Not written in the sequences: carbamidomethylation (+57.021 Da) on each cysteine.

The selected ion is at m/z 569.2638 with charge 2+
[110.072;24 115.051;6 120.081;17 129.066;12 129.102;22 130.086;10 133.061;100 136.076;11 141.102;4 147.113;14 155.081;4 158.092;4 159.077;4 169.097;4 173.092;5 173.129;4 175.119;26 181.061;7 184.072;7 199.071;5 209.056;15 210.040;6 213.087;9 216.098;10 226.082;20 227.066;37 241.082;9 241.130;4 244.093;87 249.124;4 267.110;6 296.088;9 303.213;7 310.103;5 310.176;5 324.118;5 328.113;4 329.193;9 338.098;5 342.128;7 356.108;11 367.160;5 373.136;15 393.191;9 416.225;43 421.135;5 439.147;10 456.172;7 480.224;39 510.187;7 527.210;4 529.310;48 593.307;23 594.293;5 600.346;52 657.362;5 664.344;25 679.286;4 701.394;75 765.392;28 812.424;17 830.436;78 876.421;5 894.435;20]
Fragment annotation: y1 +R = 175.119; y3 +AM(+15.99) = 393.191; y4 +S = 480.224; y5 +L = 593.307; y6 +A = 664.344; y7 +T = 765.392; y8 +E = 894.435; b2 +DQ = 244.093; b3 +E = 373.136; y1-NH3 = 158.092; y3-CH4SO = 329.193; y4-CH4SO = 416.225; y5-CH4SO = 529.310; y6-CH4SO = 600.346; y7-CH4SO = 701.394; y8-CH4SO = 830.436; y8-H2O = 876.421; b2-H2O = 226.082; b2-NH3 = 227.066; b3-NH3 = 356.108; b4-H2O = 456.172; b5-H2O = 527.210; a2 = 216.098
Likeliest peptide: DQETALSAM(+15.99)R (0.99)
Mods: oxidation on M9
Elemental formula: C44H76N14O19S
Theoretical neutral mass: 1136.5132 Da
Bond coverage: 7 of 9
Order not shown by the fragments: D1-Q2, A8-M9

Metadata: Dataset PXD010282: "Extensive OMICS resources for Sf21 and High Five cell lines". The study covers Spodoptera frugiperda and Trichoplusia ni. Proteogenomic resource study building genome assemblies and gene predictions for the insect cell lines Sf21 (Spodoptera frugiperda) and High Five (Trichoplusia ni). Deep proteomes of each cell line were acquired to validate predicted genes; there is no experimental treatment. Conditions of this sample: strain: Sf21; material: cells; extract: tryptic peptides, high pH reversed-phase prefractionated; method: MaxQuant Andromeda peak list, HCD FTMS. Enzyme used for proteolysis: trypsin. The software merged each recognised isotope cluster into one peak at charge 1.